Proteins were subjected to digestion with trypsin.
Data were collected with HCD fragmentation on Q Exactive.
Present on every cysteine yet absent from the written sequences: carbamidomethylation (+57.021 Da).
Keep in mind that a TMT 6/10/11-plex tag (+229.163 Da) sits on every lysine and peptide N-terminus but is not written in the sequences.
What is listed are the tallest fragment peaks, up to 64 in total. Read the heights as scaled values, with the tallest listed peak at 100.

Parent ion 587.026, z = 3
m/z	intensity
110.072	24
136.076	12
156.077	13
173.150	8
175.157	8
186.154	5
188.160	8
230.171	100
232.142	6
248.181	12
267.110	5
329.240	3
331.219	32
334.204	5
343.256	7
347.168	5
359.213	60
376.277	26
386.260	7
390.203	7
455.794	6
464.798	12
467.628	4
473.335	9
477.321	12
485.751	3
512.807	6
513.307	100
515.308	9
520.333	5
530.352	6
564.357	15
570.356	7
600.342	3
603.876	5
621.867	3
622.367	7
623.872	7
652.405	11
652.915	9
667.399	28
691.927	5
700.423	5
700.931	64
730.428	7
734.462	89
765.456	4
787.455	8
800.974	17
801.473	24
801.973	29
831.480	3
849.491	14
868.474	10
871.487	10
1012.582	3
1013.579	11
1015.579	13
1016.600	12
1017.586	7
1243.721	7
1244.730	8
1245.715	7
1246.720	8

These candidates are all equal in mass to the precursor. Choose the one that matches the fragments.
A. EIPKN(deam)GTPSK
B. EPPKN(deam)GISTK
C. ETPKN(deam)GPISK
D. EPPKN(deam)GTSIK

The answer is EPPKN(deam)GISTK, option B.

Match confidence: 0.99
Matched peaks:
- y1, 376.277
- y2, 477.321
- y3, 564.357
- y5, 734.462
- y6, 849.491
- y7++, 603.876
- y8++, 652.405
- y9++, 700.931
- b1, 359.213
- b4++, 455.794
- b5++, 513.307
- y6-H2O, 831.480
- y9-H2O++, 691.927
- a1, 331.219
- internal-PPKN(deam), 667.399
- tag ion, 230.171